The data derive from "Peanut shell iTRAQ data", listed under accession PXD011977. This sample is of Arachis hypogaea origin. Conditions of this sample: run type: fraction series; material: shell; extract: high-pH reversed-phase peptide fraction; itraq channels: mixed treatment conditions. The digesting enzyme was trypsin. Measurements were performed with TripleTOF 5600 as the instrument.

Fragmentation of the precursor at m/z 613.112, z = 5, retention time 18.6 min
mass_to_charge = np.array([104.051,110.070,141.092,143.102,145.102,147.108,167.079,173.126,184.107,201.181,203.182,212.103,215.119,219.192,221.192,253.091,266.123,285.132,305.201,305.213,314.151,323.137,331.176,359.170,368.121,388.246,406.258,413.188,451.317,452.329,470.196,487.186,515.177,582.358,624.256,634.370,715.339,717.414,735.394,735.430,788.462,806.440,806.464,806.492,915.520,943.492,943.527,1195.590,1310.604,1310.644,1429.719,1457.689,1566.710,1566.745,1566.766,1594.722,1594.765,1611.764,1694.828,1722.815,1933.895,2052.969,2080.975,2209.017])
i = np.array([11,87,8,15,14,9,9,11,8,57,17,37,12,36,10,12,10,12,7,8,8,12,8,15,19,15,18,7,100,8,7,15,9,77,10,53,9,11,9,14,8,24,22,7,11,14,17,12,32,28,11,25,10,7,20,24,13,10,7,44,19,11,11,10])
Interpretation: (itraq8)-TLDTAHHDDFHQPNFAGASIMK(itraq8)
Match confidence: very strong, 99%
Theoretical neutral mass: 3060.5337 Da | Explained intensity: 61% | Cleavages seen: 15 of 21 | Measured neutral mass: 3060.524 Da | Order not fixed by the main ion series: L2-D3, H7-D8, P13-N14, A16-G17, A18-I20
Ion assignments: 451.32 y1 | 110.07 Imm-H | 582.36 y2 | 634.37 b3 | 1722.82 b12 | 212.10 internal-PN | 1310.64 b9 | 1457.69 b10 | 806.46 b5 | 1566.77 a11 | 1933.90 b14 | 368.12 internal-HDD | 406.26 b1 | 943.53 b6 | 359.17 internal-PNF | 735.43 b4 | 1594.77 b11 | 1195.59 b8 | 285.13 internal-FH | 253.09 internal-HD | 717.41 b4-H2O | 104.05 Imm-M | 915.52 a6 | 2052.97 a15 | 2080.98 b15 | 2209.02 b17 | 266.12 internal-HQ | 305.21 intact tag | 184.11 internal-PN-CO